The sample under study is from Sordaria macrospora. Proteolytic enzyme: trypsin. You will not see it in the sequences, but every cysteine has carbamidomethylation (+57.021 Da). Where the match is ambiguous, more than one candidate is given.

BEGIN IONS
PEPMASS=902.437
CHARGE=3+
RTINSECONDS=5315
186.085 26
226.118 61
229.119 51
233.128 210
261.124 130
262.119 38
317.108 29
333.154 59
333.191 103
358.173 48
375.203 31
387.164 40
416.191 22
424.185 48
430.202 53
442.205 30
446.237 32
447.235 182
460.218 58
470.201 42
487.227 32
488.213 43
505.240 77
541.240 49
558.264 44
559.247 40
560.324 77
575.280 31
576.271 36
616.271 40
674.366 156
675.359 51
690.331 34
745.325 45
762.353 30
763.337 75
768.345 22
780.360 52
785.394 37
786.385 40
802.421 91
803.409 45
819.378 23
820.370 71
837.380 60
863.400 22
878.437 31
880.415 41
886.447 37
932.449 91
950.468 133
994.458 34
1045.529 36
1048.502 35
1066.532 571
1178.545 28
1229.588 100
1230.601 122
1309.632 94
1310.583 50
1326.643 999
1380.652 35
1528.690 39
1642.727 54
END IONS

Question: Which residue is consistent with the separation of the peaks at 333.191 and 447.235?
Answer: gap=114.044; residue=asparagine (N); residue mass=114.043

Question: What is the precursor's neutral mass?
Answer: Evaluating 3 × (m/z − 1.00728) gives 2704.289 Da.

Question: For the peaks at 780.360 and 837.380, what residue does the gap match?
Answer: The gap equals 57.020 and corresponds to glycine (G), which has a residue mass of 57.021.

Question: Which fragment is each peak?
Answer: 333.19 is y2 +WK, 447.24 is y3 +N, 560.32 is y4 +L, 674.37 is y5 +N, 802.42 is y6 +Q, 1066.53 is y8 +YT, 1229.59 is y9 +Y, 1326.64 is y10 +P, 1642.73 is y13 +DSN, 878.44 is y14++ +I, 358.17 is b4, 505.24 is b5 +F, 576.27 is b6 +A, 780.36 is b8 +GF, 837.38 is b9 +G, 950.47 is b10 +L, 430.20 is y3-NH3, 785.39 is y6-NH3, 886.45 is y7-NH3, 1048.50 is y8-H2O, 1309.63 is y10-NH3, 226.12 is b3-H2O, 487.23 is b5-H2O, 488.21 is b5-NH3, 558.26 is b6-H2O, 559.25 is b6-NH3, 616.27 is b7-NH3, 762.35 is b8-H2O, 763.34 is b8-NH3, 819.38 is b9-H2O, 820.37 is b9-NH3, 932.45 is b10-H2O, 1045.53 is b11-H2O, 229.12 is int ID, 233.13 is int PY-CO, 261.12 is int PY, 262.12 is int NF, 317.11 is int DSN, 333.15 is int ANF, 375.20 is int GFGL, 424.19 is int PYY, 1230.60 is y9 13C

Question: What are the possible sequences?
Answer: ATANFAGFGLIDSNPYYTQNLNWK - 0.99

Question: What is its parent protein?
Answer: Rhamnogalacturonase A/B/Epimerase-like pectate lyase domain-containing protein (SMACR_03480, A0A8S8ZWV1), residues 118 to 141.